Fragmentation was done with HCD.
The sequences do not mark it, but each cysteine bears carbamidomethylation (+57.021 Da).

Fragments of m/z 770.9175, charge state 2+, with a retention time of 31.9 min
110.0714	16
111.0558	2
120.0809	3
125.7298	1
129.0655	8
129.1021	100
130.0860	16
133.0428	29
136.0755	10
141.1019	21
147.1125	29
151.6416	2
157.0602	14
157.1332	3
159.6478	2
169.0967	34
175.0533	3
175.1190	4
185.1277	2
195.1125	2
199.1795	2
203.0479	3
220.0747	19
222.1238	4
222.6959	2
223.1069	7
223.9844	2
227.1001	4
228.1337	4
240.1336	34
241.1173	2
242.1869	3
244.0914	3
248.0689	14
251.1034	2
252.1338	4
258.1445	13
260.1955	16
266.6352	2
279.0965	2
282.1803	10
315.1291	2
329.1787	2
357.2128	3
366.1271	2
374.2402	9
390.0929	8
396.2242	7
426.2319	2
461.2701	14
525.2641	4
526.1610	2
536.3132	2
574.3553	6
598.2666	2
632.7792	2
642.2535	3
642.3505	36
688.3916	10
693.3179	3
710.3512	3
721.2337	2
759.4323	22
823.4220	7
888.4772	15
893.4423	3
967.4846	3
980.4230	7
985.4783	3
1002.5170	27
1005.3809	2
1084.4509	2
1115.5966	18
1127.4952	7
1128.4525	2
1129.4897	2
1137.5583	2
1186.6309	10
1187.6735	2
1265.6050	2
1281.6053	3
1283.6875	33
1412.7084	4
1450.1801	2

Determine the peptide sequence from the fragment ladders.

Precursor (2+) at m/z 770.9175: neutral mass 1539.820 Da.

y-ion series, C-terminus onward, starting at 19.018 (water plus a proton):
y1 147.1125: +128.0947 = K
y2 260.1955: +113.0830 = L/I
y3 374.2402: +114.0447 = N
y4 461.2701: +87.0299 = S
y5 574.3553: +113.0852 = L/I
y6 688.3916: +114.0363 = N
y7 759.4323: +71.0407 = A
y8 888.4772: +129.0449 = E
y9 1002.5170: +114.0398 = N
y10 1115.5966: +113.0796 = L/I
y11 1186.6309: +71.0343 = A
y12 1283.6875: +97.0566 = P
What is left from the last y ion to MH+: 257.14 = a gap consistent with E + K, or R + T

The b ions, taken from the N-terminus, build up from a proton (1.007):
b2 258.1445: +257.1372 = a gap consistent with E + K, or R + T
b4 426.2319: +168.0874 = a gap consistent with A + P
b? 967.4846: +541.2527 = a stretch of undetermined residues

Sequence with mass gaps: <257.1372>PALNEANLSNLK. Mass does not tell L from I, so L stands for either.

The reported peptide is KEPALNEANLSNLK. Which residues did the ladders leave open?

257.1372 = KE (calculated 257.138)
Peptide mass: 1539.826 Da (calculated).

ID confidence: secure
Annotated peaks: 147.1125 = y1; 260.1955 = y2; 374.2402 = y3; 461.2701 = y4; 574.3553 = y5; 688.3916 = y6; 759.4323 = y7; 888.4772 = y8; 1002.5170 = y9; 1115.5966 = y10; 1186.6309 = y11; 1283.6875 = y12; 642.3505 = y12 2+; 258.1445 = b2; 426.2319 = b4; 967.4846 = b9; 129.1021 = y1-H2O; 130.0860 = y1-NH3; 242.1869 = y2-H2O; 357.2128 = y3-NH3; 985.4783 = y9-NH3; 240.1336 = b2-H2O; 241.1173 = b2-NH3; 141.1019 = PA-CO internal; 157.1332 = AL-CO internal; 169.0967 = PA internal; 185.1277 = AL internal; 227.1001 = EP internal; 228.1337 = LN internal; 244.0914 = NE internal; 282.1803 = PAL internal; 315.1291 = NEA internal; 396.2242 = PALN internal; 525.2641 = PALNE internal